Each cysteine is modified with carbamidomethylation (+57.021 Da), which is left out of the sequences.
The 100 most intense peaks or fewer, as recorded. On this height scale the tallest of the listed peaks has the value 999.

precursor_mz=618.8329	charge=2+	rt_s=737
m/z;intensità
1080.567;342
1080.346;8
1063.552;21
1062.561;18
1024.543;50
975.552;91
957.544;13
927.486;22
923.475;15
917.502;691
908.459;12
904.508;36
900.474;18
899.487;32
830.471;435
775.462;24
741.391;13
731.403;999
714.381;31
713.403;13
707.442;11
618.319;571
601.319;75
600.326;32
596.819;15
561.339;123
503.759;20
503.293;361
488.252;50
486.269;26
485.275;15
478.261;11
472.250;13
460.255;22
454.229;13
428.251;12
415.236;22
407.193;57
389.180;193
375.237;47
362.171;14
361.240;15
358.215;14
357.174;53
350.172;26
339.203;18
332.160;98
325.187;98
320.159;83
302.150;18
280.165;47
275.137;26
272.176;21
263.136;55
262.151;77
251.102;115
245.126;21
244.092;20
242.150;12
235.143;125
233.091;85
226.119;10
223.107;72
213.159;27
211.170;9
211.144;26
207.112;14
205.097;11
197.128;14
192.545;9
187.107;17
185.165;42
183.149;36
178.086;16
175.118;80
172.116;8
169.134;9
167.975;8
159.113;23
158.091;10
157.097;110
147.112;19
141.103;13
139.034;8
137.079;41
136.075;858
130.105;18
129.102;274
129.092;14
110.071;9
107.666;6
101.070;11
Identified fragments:
ion	m/z
y1	175.118
y2	262.151
y3	375.237
y4	503.293
y6	731.403
y7	830.471
y8	917.502
y9	1080.567
b2	157.097
b3	320.159
b4	407.193
y1-NH3	158.091
y2-NH3	245.126
y4-NH3	486.269
y6-NH3	714.381
y8-H2O	899.487
y8-NH3	900.474
b3-H2O	302.150
b4-H2O	389.180
b5-H2O	488.252
a2	129.102
internal SV-CO	159.113
internal VI-CO	185.165
internal SV	187.107
internal VI	213.159
internal YS-CO	223.107
internal YS-H2O	233.091
internal QL	242.150
internal DQ	244.092
internal YS	251.102
internal VYS-H2O	332.160
internal VYS	350.172
internal IDQ	357.174
Q immonium	101.070
Y immonium	136.075
a2 isotope	130.105
Y immonium isotope	137.079
Sequence: GVYSVIDQLSR - 0.99
Modified residues: none
Elemental formula: C54H89N15O18
Cleavages seen: 8 of 10
Measured neutral mass: 1235.651 Da
Stretches of unproven order: G1-V2, I6-D7

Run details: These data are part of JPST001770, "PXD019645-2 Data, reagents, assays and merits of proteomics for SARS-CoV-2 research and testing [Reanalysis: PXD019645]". Protease for the digest: trypsin. Instrument | Orbitrap Fusion Lumos.